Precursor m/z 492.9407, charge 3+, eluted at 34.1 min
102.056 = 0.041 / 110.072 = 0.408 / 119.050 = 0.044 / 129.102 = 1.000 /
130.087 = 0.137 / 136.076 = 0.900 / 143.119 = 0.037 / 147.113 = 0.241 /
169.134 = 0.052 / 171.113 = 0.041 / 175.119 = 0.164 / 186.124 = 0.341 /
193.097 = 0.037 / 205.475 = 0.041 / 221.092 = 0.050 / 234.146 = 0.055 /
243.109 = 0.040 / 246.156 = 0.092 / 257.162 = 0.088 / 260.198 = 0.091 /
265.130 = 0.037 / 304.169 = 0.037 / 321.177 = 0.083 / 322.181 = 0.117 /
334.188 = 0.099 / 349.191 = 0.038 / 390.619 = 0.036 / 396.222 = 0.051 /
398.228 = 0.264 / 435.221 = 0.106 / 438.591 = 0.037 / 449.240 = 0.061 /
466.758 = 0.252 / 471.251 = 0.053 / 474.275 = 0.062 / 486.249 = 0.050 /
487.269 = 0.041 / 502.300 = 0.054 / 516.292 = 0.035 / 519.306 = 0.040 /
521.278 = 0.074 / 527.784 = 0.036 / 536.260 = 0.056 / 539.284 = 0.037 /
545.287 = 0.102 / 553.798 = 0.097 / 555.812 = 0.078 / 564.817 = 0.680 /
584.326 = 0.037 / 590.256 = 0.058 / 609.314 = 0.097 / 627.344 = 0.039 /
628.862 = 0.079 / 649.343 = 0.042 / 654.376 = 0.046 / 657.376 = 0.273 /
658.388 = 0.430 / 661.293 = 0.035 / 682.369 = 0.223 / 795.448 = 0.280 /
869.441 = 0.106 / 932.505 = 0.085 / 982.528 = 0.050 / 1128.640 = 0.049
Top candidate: YGKPVHHGVNQLK
ID confidence: 99%
Mods: none; Elemental formula: C67H105N21O17; Error: +0.4 ppm; Matched intensity: 75%; Source protein: Large ribosomal subunit protein eL15 (RPL15, P61313); Organism: Homo sapiens; Specificity: one end was not made by the enzyme
Peak annotations:
147.113,y(1)
260.198,y(2)
502.300,y(4)
658.388,y(6)
795.448,y(7)
398.228,y(7)^2
932.505,y(8)
466.758,y(8)^2
516.292,y(9)^2
564.817,y(10)^2
628.862,y(11)^2
657.376,y(12)^2
221.092,b(2)
349.191,b(3)
682.369,b(6)
545.287,b(10)^2
609.314,b(11)^2
129.102,y(1)-H2O
130.087,y(1)-NH3
193.097,a(2)
654.376,a(6)
487.269,parent-NH3^3
186.124,GK internal
243.109,NQ internal
334.188,PVH internal
471.251,PVHH internal
110.072,immonium H
136.076,immonium Y

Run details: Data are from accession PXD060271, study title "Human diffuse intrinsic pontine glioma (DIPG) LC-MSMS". The biological material was derived from Homo sapiens. Experimental condition: material: cells; extract: anti-Flag immunoprecipitation. The protease used was trypsin. Instrument: Q Exactive HF (fragmentation by HCD).